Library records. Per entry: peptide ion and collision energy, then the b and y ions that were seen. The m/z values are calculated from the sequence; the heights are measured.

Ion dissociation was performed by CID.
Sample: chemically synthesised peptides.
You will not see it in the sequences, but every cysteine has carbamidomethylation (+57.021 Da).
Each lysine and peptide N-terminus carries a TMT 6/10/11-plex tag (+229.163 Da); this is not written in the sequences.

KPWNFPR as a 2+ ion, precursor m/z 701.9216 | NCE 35
[
    272.172	7 y2
    419.240	4 y3
    492.805	20 b4++
    533.283	3 y4
    566.339	21 b5++
    587.428	88 b1
    614.866	10 b6++
    684.481	23 b2
    719.362	2 y5
    816.415	100 y6
    870.560	4 b3
    984.603	12 b4
    1131.672	18 b5
    1228.724	7 b6
]

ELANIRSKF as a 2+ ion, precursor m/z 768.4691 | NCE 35
[
    359.213	28 b1
    383.742	1 y4++
    440.284	2 y5++
    463.785	2 b6++
    472.297	18 b2
    497.306	3 y6++
    507.301	4 b7++
    523.344	11 y2
    532.824	7 y7++
    543.334	14 b3
    589.366	100 y8++
    610.376	24 y3
    657.377	23 b4
    685.930	59 b8++
    770.461	3 b5
    879.561	10 y5
    926.562	15 b6
    993.604	14 y6
    1013.594	5 b7
    1064.641	23 y7
    1177.725	28 y8
]

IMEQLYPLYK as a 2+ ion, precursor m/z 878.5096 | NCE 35
[
    343.254	10 b1
    376.276	12 y1
    474.295	10 b2
    539.339	16 y2
    603.337	19 b3
    652.423	4 y3
    731.396	35 b4
    749.476	100 y4
    844.480	51 b5
    912.539	40 y5
    1007.543	65 b6
    1025.623	15 y6
    1104.596	2 b7
    1153.682	11 y7
    1217.680	7 b8
    1282.724	9 y8
    1380.744	5 b9
    1413.765	15 y9
]

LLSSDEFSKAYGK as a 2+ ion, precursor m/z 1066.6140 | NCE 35
[
    343.254	15 b1
    376.276	23 y1
    433.297	24 y2
    456.338	27 b2
    543.370	11 b3
    556.347	5 y6++
    596.361	27 y3
    630.402	22 b4
    667.398	31 y4
    694.403	100 y8++
    733.419	16 b9++
    745.429	93 b5
    751.916	5 y9++
    768.937	17 b10++
    795.432	7 y10++
    838.948	20 y11++
    850.469	23 b11++
    874.472	34 b6
    878.980	7 b12++
    895.490	23 y12++
    1021.540	24 b7
    1024.656	21 y5
    1108.572	7 b8
    1111.688	27 y6
    1258.756	32 y7
    1387.799	77 y8
    1465.830	20 b9
    1502.826	13 y9
    1536.867	25 b10
    1589.858	23 y10
    1676.890	39 y11
    1699.931	29 b11
    1756.952	12 b12
    1789.974	19 y12
]

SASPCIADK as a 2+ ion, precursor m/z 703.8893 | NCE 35
[
    317.202	11 b1
    376.276	92 y1
    388.239	19 b2
    466.757	3 y6++
    475.271	50 b3
    491.303	14 y2
    510.273	1 y7++
    545.792	2 y8++
    562.340	14 y3
    572.324	1 b4
    675.424	16 y4
    732.355	5 b5
    835.455	2 y5
    845.439	14 b6
    916.476	14 b7
    932.507	64 y6
    1019.539	20 y7
    1031.503	100 b8
    1090.576	11 y8
]

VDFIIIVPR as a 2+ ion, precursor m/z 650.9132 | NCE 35
[
    272.172	13 y2
    329.239	15 b1
    371.240	7 y3
    444.266	92 b2
    484.324	12 y4
    591.334	19 b3
    597.408	18 y5
    704.418	32 b4
    710.492	13 y6
    817.502	49 b5
    857.561	100 y7
    930.586	47 b6
    972.588	43 y8
    1029.655	39 b7
    1126.707	3 b8
]

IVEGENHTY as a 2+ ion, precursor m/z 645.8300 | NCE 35
[
    283.129	3 y2
    343.254	4 b1
    420.188	4 y3
    442.323	3 b2
    504.769	50 b7++
    534.231	7 y4
    555.293	100 b8++
    571.365	10 b3
    628.387	60 b4
    720.295	6 y6
    757.429	17 b5
    849.337	1 y7
    871.472	27 b6
    948.406	3 y8
    1008.531	8 b7
]

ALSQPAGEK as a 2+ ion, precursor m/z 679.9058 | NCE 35
[
    301.207	19 b1
    365.718	2 y5++
    376.276	24 y1
    414.291	22 b2
    473.264	3 y7++
    501.323	21 b3
    505.318	4 y2
    562.340	14 y3
    629.382	60 b4
    633.377	8 y4
    726.435	2 b5
    730.430	100 y5
    797.472	8 b6
    854.493	3 b7
    858.488	8 y6
    945.520	32 y7
    983.536	16 b8
    1058.604	16 y8
]

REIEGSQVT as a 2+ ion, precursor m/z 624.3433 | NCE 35
[
    219.134	2 y2
    379.224	16 b4++
    386.271	4 b1
    407.735	2 b5++
    434.225	12 y4
    451.251	6 b6++
    491.246	3 y5
    515.314	100 b2
    564.814	80 b8++
    733.373	2 y7
    757.441	10 b4
    814.462	2 b5
    901.494	3 b6
    1029.553	20 b7
    1128.621	2 b8
]

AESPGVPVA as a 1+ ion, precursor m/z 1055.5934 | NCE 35
[
    301.207	1 b1
    430.250	17 b2
    517.282	30 b3
    539.319	6 y6
    614.335	1 b4
    626.351	2 y7
    671.356	43 b5
    770.425	100 b6
    867.477	5 b7
    966.546	41 b8
]

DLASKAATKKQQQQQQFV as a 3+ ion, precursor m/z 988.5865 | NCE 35
[
    345.197	10 b1
    458.281	6 b2
    487.308	4 b5++
    529.318	4 b3
    558.345	4 b7++
    616.350	2 b4
    777.389	2 y6
    787.498	12 b9++
    874.515	100 y10++
    905.448	2 y7
    925.038	17 y11++
    960.557	15 y12++
    966.127	29 b10++
    973.608	17 b5
    1030.156	17 b11++
    1044.645	6 b6
    1094.185	27 b12++
    1115.682	8 b7
    1158.214	15 b13++
    1174.704	8 y14++
    1216.730	4 b8
    1218.220	19 y15++
    1222.244	25 b14++
    1253.739	10 y16++
    1286.273	10 b15++
    1310.281	15 y17++
    1350.302	4 b16++
    1390.764	8 y9
    1573.988	2 b9
]